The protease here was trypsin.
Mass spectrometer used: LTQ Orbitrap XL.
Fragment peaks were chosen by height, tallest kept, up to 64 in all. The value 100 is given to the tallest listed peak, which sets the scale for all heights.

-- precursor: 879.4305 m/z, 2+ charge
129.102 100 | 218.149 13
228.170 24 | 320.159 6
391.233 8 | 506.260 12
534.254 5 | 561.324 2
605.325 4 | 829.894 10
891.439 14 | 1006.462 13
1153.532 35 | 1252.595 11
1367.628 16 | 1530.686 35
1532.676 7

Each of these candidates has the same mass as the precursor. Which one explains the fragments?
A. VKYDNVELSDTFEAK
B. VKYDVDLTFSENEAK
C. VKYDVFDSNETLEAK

The answer is C, VKYDVFDSNETLEAK.

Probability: 99%
Fragment annotation:
  129.102 y(1)-H2O
  218.149 y(2)
  228.170 b(2)
  391.233 b(3)
  506.260 b(4)
  561.324 y(5)
  605.325 b(5)
  829.894 y(14)²⁺
  891.439 y(8)
  1006.462 y(9)
  1153.532 y(10)
  1252.595 y(11)
  1367.628 y(12)
  1530.686 y(13)